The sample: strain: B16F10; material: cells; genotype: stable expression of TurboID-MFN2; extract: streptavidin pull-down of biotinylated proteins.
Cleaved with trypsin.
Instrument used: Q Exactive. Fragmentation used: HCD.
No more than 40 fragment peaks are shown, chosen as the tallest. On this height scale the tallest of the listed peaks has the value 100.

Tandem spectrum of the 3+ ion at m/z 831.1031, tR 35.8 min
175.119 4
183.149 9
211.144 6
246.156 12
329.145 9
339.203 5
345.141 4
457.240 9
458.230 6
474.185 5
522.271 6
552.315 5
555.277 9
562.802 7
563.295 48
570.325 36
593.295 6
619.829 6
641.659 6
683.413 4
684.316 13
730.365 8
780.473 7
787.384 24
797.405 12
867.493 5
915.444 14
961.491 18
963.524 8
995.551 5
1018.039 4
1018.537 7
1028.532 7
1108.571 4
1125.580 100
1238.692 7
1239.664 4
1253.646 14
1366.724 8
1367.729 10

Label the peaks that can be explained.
{"175.119": "y1", "246.156": "y2", "522.271": "y4", "730.365": "y6", "787.384": "y7", "915.444": "y8", "458.230": "y8++", "1028.532": "y9", "1125.580": "y10", "563.295": "y10++", "619.829": "y11++", "961.491": "y17++", "1018.039": "y18++", "329.145": "b4", "457.240": "b5", "570.325": "b6", "867.493": "b9", "995.551": "b10", "562.802": "b11++", "1253.646": "b12", "1366.724": "b13", "552.315": "b6-H2O", "183.149": "internal IP-CO", "211.144": "internal IP", "339.203": "internal PLQ", "345.141": "internal SQE", "474.185": "internal SQEE", "555.277": "internal PLSQE", "684.316": "internal PLSQEE", "1018.537": "y18++ 13C", "1367.729": "b13 13C"}

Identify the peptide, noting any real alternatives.
AAGEKIPLSQEEIPLQGHAFEAR
ID confidence: confident
Close rivals: -

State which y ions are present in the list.
y1, y2, y4, y6, y7, y8, y9, y10, y11, y17 and y18.